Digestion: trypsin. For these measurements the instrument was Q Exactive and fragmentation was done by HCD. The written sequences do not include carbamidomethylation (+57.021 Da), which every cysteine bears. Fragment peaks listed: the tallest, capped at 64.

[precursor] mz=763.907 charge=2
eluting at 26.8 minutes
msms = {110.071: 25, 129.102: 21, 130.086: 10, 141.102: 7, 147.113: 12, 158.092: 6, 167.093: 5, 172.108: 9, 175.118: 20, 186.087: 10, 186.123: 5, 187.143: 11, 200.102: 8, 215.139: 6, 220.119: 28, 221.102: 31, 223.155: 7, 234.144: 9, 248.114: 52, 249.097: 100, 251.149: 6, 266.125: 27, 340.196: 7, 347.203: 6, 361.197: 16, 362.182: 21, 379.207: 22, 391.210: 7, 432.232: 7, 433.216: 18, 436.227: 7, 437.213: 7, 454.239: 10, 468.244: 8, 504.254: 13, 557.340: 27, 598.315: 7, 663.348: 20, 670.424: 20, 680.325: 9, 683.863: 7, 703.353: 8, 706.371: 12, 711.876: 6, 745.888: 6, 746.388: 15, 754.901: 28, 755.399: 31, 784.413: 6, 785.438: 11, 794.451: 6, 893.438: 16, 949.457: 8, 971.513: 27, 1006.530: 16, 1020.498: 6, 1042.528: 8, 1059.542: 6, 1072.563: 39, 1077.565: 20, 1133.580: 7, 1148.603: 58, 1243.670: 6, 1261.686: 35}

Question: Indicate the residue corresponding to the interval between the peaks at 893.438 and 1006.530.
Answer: Peak-to-peak difference 113.092; matches leucine or isoleucine (L/I), residue mass 113.084.

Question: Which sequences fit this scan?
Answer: QHIAALGRPDFSSK
How sure: 99%

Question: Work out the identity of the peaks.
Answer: 110.071 imm H, 129.102 y1-18, 130.086 y1-17, 147.113 y1, 223.155 internal HI-28, 234.144 y2, 248.114 b2-18, 249.097 b2-17, 251.149 internal HI, 266.125 b2, 361.197 b3-18, 362.182 b3-17, 379.207 b3, 432.232 b4-18, 433.216 b4-17, 468.244 y4, 504.254 b5-17, 680.325 y6, 754.901 prec-18^2, 755.399 prec-17^2, 893.438 y8, 1006.530 y9, 1077.565 y10, 1148.603 y11, 1243.670 y12-18, 1261.686 y12

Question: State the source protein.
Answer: Ribonuclease E (rne, P21513), residues 242 to 255.

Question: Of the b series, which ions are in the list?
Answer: b2 and b3.